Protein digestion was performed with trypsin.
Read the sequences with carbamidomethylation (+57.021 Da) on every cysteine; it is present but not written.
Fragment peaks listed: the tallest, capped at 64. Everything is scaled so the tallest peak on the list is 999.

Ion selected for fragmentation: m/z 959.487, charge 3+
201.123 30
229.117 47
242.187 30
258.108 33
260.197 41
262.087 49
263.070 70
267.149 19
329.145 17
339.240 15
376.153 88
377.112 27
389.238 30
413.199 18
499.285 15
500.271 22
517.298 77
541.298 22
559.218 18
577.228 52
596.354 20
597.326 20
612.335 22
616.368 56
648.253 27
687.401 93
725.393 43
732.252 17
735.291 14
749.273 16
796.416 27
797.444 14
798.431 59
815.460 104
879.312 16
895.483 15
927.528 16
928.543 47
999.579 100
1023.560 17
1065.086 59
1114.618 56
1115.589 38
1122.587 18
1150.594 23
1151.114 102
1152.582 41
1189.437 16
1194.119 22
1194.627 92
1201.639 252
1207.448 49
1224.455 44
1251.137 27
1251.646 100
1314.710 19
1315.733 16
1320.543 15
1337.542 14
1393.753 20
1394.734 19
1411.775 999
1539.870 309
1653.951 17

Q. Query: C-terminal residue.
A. Lysine, i.e. K.

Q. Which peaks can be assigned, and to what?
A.
260.197	y2
389.238	y3
517.298	y4
616.368	y5
687.401	y6
815.460	y7
928.543	y8
999.579	y9
1114.618	y10
1201.639	y11
1314.710	y12
1411.775	y13
1539.870	y14
1150.594	y21^2
1194.119	y22^2
1251.137	y23^2
229.117	b2
376.153	b3
577.228	b5
749.273	b7
242.187	y2-H2O
499.285	y4-H2O
500.271	y4-NH3
797.444	y7-H2O
798.431	y7-NH3
1393.753	y13-H2O
1394.734	y13-NH3
559.218	b5-H2O
732.252	b7-NH3
879.312	b8-NH3
1207.448	b11-NH3
1320.543	b12-NH3
201.123	a2
258.108	internal QE
262.087	internal M(ox)N
263.070	internal DM(ox)
329.145	internal QEA
339.240	internal IKP
377.112	internal DM(ox)N
413.199	internal PISD
597.326	internal PISDAI

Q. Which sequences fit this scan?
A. LDM(ox)NSGDFQEAIKPISDAIQAVQEIK 99%

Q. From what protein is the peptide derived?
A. Adenylyl cyclase-associated protein (SMACR_01847, A0A8S9A8E0), residues 123 to 148.